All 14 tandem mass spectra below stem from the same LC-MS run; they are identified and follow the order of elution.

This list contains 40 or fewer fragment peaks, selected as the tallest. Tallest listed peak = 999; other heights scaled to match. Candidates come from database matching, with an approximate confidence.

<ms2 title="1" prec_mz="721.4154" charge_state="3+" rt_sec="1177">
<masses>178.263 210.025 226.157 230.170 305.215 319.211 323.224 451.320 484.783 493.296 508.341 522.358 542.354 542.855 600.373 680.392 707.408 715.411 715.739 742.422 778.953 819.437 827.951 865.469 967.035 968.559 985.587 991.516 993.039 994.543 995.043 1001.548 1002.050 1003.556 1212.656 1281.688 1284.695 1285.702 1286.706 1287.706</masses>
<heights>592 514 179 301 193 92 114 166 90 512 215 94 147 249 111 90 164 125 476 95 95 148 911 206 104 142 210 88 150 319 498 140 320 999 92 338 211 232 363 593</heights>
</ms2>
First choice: (tmtpro)-VGRRPDQQLQGDGK(tmtpro)
Estimated confidence: 0.90
Not ruled out: -
Calculated mass: 2161.2213 Da | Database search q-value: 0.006
Assigned peaks:
451.320: y1
508.341: y2
680.392: y4
985.587: b6
493.296: b6^2+
827.951: b12^2+
600.373: b3-17
968.559: b6-17
484.783: b6-17^2+
819.437: b12-17^2+
715.411: precursor-18^3+
715.739: precursor-17^3+
305.215: intact tag

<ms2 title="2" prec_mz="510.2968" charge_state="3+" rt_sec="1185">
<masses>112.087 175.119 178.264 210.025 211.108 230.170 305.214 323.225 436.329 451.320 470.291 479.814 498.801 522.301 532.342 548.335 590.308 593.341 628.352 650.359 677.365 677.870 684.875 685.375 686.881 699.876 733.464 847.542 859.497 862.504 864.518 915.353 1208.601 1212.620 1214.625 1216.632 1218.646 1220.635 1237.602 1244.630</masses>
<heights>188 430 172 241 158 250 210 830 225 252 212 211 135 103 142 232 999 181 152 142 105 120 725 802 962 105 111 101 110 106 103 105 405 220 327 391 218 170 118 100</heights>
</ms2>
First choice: (tmtpro)-SK(tmtpro)DGVC(cam)VR
Estimated confidence: 0.99
Not ruled out: -
Calculated mass: 1527.8688 Da | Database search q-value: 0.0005
Assigned peaks:
175.119: y1
590.308: y5
470.291: b3^2+
498.801: b4^2+
548.335: b5^2+
628.352: b6^2+
112.087: R-17 immonium
305.214: intact tag

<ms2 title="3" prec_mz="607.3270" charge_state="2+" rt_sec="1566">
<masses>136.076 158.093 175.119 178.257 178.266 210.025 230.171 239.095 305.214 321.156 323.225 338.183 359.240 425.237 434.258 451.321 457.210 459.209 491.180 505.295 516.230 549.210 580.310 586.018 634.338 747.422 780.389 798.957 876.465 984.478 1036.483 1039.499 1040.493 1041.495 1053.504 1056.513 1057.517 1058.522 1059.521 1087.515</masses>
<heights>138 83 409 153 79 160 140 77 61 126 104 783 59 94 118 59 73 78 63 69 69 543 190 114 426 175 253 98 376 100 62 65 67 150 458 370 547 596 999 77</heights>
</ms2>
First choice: (tmtpro)-EAEIEYR
Estimated confidence: 0.90
Not ruled out: -
Calculated mass: 1212.6311 Da | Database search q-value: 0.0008
Assigned peaks:
175.119: y1
338.183: y2
580.310: y4
780.389: y6
434.258: b1
505.295: b2
634.338: b3
747.422: b4
876.465: b5
158.093: y1-17
321.156: y2-17
136.076: Y immonium
305.214: intact tag

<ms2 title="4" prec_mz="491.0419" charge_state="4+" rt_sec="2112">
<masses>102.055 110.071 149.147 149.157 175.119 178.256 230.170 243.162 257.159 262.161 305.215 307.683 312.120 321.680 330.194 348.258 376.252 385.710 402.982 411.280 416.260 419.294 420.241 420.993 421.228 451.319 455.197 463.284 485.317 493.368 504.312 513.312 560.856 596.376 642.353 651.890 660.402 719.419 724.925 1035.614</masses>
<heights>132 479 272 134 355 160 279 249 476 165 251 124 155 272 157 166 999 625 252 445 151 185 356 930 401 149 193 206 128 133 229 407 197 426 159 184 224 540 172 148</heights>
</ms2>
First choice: (tmtpro)-AHEQALADLTK(tmtpro)R
Estimated confidence: 0.99
Not ruled out: -
Calculated mass: 1960.1351 Da | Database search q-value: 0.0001
Assigned peaks:
175.119: y1
411.280: y4^2+
504.312: y6^2+
560.856: y7^2+
596.376: y8^2+
660.402: y9^2+
724.925: y10^2+
376.252: b1
513.312: b2
257.159: b2^2+
642.353: b3
321.680: b3^2+
385.710: b4^2+
421.228: b5^2+
651.890: y9-17^2+
348.258: a1
485.317: a2
102.055: E immonium
110.071: H immonium
305.215: intact tag

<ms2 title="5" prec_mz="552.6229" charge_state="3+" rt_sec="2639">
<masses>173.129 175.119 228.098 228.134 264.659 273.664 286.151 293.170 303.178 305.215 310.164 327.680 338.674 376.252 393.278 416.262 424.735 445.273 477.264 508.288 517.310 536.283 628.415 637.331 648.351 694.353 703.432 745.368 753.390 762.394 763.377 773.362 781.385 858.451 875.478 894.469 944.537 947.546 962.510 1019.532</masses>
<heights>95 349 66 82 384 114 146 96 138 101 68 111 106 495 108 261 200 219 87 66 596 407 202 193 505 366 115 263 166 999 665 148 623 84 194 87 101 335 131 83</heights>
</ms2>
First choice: (tmtpro)-AC(cam)TGSLNMTLQR
Estimated confidence: 0.99
Not ruled out: -
Calculated mass: 1654.8456 Da | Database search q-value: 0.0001
Assigned peaks:
175.119: y1
303.178: y2
416.262: y3
517.310: y4
648.351: y5
762.394: y6
875.478: y7
962.510: y8
1019.532: y9
376.252: b1
536.283: b2
637.331: b3
694.353: b4
781.385: b5
894.469: b6
286.151: y2-17
745.368: y6-17
858.451: y7-17
763.377: b5-18
508.288: a2
753.390: a5
228.134: internal-LN
305.215: intact tag

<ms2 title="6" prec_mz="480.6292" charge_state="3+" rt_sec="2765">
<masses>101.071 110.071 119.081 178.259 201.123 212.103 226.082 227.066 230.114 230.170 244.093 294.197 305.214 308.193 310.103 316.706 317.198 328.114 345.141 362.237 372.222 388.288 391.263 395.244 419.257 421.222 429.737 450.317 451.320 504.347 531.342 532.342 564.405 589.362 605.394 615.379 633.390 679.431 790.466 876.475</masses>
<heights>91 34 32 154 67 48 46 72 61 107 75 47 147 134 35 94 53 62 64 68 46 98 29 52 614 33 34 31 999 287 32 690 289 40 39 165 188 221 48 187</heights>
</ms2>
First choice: (tmtpro)-GGLTQDLK(tmtpro)
Estimated confidence: 0.99
Not ruled out: -
Calculated mass: 1438.8641 Da | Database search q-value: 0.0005
Assigned peaks:
451.320: y1
564.405: y2
679.431: y3
362.237: b1
419.257: b2
532.342: b3
633.390: b4
876.475: b6
790.466: y4-17
395.244: y4-18^2+
615.379: b4-18
391.263: a2
504.347: a3
605.394: a4
212.103: internal-TQ-18
230.114: internal-TQ
244.093: internal-QD
345.141: internal-TQD
101.071: Q immonium
305.214: intact tag

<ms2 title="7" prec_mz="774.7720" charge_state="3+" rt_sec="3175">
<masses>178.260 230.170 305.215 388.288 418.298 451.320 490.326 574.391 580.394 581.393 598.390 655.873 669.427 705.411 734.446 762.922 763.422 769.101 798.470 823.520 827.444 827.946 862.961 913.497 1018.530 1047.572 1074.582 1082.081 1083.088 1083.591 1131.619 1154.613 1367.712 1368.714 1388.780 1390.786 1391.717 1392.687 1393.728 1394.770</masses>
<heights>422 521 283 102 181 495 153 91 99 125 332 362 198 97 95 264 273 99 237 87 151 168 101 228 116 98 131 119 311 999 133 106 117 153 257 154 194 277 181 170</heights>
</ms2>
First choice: (tmtpro)-K(tmtpro)LEC(cam)GNVDEAFK(tmtpro)
Estimated confidence: 0.99
Not ruled out: -
Calculated mass: 2321.2871 Da | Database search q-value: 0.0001
Assigned peaks:
451.320: y1
598.390: y2
669.427: y3
798.470: y4
913.497: y5
490.326: b3^2+
655.873: b6^2+
705.411: b7^2+
762.922: b8^2+
827.444: b9^2+
862.961: b10^2+
769.101: precursor-17^3+
305.215: intact tag
763.422: b8^2+ iso1
827.946: b9^2+ iso1

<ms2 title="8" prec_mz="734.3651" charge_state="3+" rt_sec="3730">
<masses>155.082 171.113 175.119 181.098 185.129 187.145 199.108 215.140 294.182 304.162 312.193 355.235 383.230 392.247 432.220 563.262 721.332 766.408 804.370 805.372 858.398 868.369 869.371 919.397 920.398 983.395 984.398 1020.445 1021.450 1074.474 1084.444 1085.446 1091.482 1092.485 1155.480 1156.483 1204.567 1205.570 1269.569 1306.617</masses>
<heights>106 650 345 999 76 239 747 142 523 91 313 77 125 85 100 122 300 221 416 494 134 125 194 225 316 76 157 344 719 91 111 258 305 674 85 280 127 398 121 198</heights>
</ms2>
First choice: (tmtpro)-SPYNPGFLYGSPTPEDR
Estimated confidence: 0.90
Not ruled out: -
Calculated mass: 2200.0761 Da | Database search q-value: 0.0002
Assigned peaks:
175.119: y1
858.398: y8
392.247: b1
766.408: b4

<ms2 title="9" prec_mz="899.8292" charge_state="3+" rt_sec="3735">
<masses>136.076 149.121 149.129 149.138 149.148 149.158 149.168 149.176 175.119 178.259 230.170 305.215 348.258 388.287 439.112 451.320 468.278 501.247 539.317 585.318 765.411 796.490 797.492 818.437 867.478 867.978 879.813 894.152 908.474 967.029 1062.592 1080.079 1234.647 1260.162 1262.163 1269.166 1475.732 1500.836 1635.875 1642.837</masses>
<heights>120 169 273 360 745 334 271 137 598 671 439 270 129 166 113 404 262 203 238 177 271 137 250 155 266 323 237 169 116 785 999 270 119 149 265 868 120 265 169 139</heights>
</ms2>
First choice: (tmtpro)-YAPEFREPLIDK(tmtpro)EYYR
Estimated confidence: 0.90
Not ruled out: -
Calculated mass: 2696.4459 Da | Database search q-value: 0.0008
Assigned peaks:
175.119: y1
501.247: y3
1062.592: y5
1500.836: y9
967.029: y12^2+
1080.079: y14^2+
468.278: b1
539.317: b2
765.411: b4
1635.875: b11
818.437: b11^2+
1262.163: b15^2+
894.152: precursor-17^3+
136.076: Y immonium
305.215: intact tag

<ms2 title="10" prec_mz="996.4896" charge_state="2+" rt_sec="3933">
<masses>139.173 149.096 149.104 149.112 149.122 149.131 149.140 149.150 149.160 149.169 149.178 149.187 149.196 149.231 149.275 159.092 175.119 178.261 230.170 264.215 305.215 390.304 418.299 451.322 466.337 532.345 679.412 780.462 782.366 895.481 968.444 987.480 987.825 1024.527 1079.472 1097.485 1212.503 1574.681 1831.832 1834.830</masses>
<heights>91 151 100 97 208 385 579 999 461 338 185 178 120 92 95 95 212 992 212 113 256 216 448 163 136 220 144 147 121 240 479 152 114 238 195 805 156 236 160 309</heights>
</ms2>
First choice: (tmtpro)-LNFTDEWSSTASSSR
Estimated confidence: 0.99
Not ruled out: -
Calculated mass: 1990.9557 Da | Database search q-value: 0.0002
Assigned peaks:
175.119: y1
782.366: y8
968.444: y9
1097.485: y10
1212.503: y11
1574.681: y14
418.299: b1
532.345: b2
679.412: b3
780.462: b4
895.481: b5
1024.527: b6
1079.472: y10-18
390.304: a1
987.480: precursor-18^2+
159.092: W immonium
305.215: intact tag

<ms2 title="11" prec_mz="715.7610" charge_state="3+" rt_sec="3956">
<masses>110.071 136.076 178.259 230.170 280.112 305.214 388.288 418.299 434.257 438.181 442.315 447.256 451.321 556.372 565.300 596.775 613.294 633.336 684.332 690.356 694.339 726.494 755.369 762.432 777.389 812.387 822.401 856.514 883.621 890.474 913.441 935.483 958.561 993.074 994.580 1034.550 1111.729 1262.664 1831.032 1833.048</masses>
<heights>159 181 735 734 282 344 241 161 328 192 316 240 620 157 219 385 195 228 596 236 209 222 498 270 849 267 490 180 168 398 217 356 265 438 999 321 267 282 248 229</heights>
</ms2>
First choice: (tmtpro)-EMEQLVLDK(tmtpro)K(tmtpro)
Estimated confidence: 0.90
Not ruled out: -
Calculated mass: 2144.2697 Da | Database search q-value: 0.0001
Assigned peaks:
451.321: y1
883.621: y2
442.315: y2^2+
1111.729: y4
556.372: y4^2+
856.514: y9^2+
434.257: b1
565.300: b2
694.339: b3
822.401: b4
935.483: b5
1034.550: b6
1262.664: b8
305.214: intact tag

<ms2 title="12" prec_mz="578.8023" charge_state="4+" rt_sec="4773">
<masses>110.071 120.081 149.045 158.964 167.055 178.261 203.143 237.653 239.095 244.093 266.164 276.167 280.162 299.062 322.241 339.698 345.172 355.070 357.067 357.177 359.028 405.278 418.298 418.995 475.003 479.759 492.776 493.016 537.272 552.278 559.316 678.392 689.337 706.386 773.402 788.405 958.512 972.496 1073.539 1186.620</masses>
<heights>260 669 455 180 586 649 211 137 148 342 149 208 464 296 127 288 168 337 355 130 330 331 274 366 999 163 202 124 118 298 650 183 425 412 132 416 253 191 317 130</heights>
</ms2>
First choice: (tmtpro)-M(ox)NGFIDQIDGIVHFETR
Estimated confidence: 0.90
Not ruled out: -
Calculated mass: 2311.1592 Da | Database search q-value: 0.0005
Assigned peaks:
276.167: y2
552.278: y4
689.337: y5
345.172: y5^2+
788.405: y6
958.512: y8
479.759: y8^2+
1073.539: y9
537.272: y9^2+
1186.620: y10
559.316: b3-64
706.386: b4-64
357.177: internal-IDQ
110.071: H immonium
120.081: F immonium

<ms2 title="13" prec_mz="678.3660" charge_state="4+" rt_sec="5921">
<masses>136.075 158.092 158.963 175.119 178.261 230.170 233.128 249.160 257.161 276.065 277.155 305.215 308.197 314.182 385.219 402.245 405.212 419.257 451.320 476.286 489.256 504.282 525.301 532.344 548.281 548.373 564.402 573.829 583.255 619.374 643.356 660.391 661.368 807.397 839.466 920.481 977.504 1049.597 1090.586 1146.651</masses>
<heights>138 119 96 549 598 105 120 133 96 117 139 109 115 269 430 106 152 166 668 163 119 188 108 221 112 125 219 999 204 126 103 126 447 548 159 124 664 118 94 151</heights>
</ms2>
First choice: (tmtpro)-NLC(cam)DLGIVDPYPPLC(cam)DIK(tmtpro)
Estimated confidence: 0.99
Not ruled out: -
Calculated mass: 2709.4367 Da | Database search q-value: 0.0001
Assigned peaks:
451.320: y1
564.402: y2
839.466: y4
1049.597: y6
525.301: y6^2+
1146.651: y7
573.829: y7^2+
419.257: b1
532.344: b2
807.397: b4
920.481: b5
977.504: b6
1090.586: b7
276.065: internal-C(cam)D
308.197: internal-PPL
583.255: internal-PPLC(cam)D
136.075: Y immonium
305.215: intact tag

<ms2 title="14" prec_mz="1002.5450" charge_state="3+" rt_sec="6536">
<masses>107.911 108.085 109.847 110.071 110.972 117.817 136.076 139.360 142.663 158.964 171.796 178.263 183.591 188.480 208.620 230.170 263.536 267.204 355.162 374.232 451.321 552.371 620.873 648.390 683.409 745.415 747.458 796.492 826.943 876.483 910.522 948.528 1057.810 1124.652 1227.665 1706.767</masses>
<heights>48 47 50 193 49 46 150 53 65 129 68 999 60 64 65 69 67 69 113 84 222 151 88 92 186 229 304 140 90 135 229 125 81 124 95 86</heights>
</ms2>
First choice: (tmtpro)-ETLVYLTHLDYVDTEIIMTK(tmtpro)
Estimated confidence: 0.90
Not ruled out: -
Calculated mass: 3004.6328 Da | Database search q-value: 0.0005
Assigned peaks:
451.321: y1
552.371: y2
683.409: y3
796.492: y4
648.390: b3
747.458: b4
910.522: b5
1124.652: b7
745.415: b10^2+
826.943: b11^2+
876.483: b12^2+
110.071: H immonium
136.076: Y immonium

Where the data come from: Taxonomy: Mus musculus. Sample details: material: heart. enzyme=trypsin. For these measurements the instrument was Orbitrap Fusion Lumos and fragmentation was done by HCD.